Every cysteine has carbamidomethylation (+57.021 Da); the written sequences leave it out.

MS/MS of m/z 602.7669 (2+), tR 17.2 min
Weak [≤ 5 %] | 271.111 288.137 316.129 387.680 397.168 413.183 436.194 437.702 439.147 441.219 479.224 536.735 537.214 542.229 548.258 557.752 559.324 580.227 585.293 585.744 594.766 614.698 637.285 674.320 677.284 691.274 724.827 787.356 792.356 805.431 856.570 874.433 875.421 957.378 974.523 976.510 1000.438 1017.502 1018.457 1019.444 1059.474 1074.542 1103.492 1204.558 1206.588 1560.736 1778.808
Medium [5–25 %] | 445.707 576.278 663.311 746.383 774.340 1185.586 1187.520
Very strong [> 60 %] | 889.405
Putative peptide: WEPESPPEHP
Probability: 99%
Other contenders: none
Modifications: none; Chemical formula: C55H73N13O18; Monoisotopic mass: 1203.5197 Da; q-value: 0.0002; Cleavage: one end was not made by the enzyme
Assigned peaks: 889.405 (y8); 576.278 (y5); 774.340 (y7-H2O); 663.311 (y6); 316.129 (b2); 792.356 (y7); 637.285 (PESPPE internal); 479.224 (y4); 387.680 (y7-H2O 2+); 436.194 (y8-H2O 2+); 1018.457 (y9); 542.229 (b4); 1000.438 (y9-H2O); 413.183 (b3); 288.137 (a2)

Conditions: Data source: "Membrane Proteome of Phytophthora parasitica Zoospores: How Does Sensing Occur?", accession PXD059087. The sample originates from Phytophthora nicotianae. Sample details: material: zoospore cell body membrane fraction; time: zoospore stage; medium: V8 liquid medium, then 2% water agar for 7 days, zoospores released in water; extract: membrane-enriched (Mem-PER), SDS-PAGE gel band in-gel tryptic digest. Digestion of the proteins employed trypsin. Acquired on timsTOF Pro.